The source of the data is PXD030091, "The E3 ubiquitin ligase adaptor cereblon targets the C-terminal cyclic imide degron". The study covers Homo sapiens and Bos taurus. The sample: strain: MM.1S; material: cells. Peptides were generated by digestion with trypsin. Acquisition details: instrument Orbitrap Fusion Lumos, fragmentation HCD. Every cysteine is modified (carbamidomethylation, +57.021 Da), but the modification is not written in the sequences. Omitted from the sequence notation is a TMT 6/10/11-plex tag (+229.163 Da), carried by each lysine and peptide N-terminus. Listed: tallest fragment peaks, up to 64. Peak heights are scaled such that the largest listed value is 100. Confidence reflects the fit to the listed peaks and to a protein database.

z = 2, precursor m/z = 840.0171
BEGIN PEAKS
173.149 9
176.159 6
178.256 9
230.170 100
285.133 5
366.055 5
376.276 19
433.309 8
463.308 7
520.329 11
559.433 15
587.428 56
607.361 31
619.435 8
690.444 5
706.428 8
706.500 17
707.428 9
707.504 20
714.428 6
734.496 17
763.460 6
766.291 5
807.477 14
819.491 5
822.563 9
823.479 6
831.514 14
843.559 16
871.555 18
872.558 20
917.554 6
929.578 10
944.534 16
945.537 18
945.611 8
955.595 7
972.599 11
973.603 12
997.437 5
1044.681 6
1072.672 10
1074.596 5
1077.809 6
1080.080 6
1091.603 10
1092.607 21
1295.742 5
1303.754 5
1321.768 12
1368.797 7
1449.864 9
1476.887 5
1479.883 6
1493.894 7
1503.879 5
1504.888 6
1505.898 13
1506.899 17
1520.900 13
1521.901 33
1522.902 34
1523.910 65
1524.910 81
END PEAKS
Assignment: KFHTVSGSK selected as M+1 (confidence 0.99)
Modifications: only the fixed ones | Calculated mass: 1677.0182 Da | Intensity explained: 48% | Cleavages seen: 8 of 8 | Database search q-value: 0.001 | Protein's organism: Homo sapiens | Measured neutral mass: 1678.020 Da (M+1 peak) | Order not fixed by the main ion series: none
Matched peaks:
whole tag: 230.17
b1: 587.43
y4: 607.36
y8 13C: 1092.61
b3 13C: 872.56
a2 13C: 707.50
y1: 376.28
y7 13C: 945.54
b3: 871.56
a2: 706.50
b2: 734.50
a3: 843.56
y7: 944.53
a1: 559.43
y6: 807.48
b4 13C: 973.60
b4: 972.60
y3: 520.33
y8: 1091.60
y5 13C: 707.43
y5: 706.43
y2: 463.31